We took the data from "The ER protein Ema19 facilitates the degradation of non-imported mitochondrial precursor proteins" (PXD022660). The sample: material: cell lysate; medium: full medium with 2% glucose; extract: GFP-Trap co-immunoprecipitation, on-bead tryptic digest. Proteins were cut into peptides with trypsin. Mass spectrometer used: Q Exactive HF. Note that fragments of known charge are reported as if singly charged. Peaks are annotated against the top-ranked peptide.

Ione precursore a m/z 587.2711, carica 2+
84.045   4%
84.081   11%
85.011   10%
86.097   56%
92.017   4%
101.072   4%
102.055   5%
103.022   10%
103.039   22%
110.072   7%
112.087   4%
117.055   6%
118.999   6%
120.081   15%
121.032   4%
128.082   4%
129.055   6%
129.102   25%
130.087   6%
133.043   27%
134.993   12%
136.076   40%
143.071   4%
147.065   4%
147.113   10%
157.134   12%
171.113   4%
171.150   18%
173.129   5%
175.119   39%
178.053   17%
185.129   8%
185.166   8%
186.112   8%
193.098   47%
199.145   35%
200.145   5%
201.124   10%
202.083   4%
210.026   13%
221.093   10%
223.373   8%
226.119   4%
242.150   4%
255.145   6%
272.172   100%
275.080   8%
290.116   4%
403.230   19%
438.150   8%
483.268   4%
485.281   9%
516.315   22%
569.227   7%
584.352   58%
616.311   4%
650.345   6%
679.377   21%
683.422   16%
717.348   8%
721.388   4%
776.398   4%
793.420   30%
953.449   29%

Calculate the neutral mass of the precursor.
1172.528 Da = 2 × (m/z − 1.00728).

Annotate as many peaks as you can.
y1 175.119; y3 403.230; y4 516.315; y5 679.377; y6 793.420; y7 953.449; b2 221.093; y6-NH3 776.398; a2 193.098; imm(E-H2O) 84.045; imm(L/I) 86.097; imm(E) 102.055; imm(R-NH3) 112.087; imm(C(cam)) 133.043; imm(Y) 136.076

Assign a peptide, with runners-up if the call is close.
GYC(cam)NYLVER (prob. 0.99)